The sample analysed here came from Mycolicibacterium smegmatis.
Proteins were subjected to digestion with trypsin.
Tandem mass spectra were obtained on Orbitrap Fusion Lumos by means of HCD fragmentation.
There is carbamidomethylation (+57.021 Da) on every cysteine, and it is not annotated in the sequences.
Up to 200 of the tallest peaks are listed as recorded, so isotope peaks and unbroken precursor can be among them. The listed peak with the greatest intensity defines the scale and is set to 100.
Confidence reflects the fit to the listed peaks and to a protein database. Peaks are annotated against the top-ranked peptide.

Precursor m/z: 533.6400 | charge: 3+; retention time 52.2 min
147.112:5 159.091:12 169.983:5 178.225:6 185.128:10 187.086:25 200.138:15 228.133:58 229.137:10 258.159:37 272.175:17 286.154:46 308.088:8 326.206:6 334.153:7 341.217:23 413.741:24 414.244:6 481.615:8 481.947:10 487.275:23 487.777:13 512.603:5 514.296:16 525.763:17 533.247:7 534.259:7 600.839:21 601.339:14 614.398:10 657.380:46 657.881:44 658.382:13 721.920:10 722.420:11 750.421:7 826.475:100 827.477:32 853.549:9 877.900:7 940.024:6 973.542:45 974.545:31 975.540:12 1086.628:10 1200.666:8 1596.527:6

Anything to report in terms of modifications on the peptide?
No.

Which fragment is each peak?
147.112 -> y1; 159.091 -> Imm-W; 200.138 -> internal-IN-CO; 228.133 -> internal-IN; 229.137 -> internal-IN iso1; 258.159 -> a2; 286.154 -> b2; 341.217 -> internal-INI; 413.741 -> y7^2; 414.244 -> y7^2 iso1; 487.275 -> y8^2; 487.777 -> y8^2 iso1; 600.839 -> y10^2; 601.339 -> y10^2 iso1; 614.398 -> y5; 657.380 -> y11^2; 657.881 -> y11^2 iso1; 658.382 -> y11^2 iso2; 750.421 -> y12^2; 826.475 -> y7; 827.477 -> y7 iso1; 973.542 -> y8; 974.545 -> y8 iso1; 1086.628 -> y9; 1200.666 -> y10

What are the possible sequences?
VWINIFPDRPLTK
Confidence: confident

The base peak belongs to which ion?
mz=826.475; ion=y7; description=the last 7 residues (PDRPLTK), charge 1+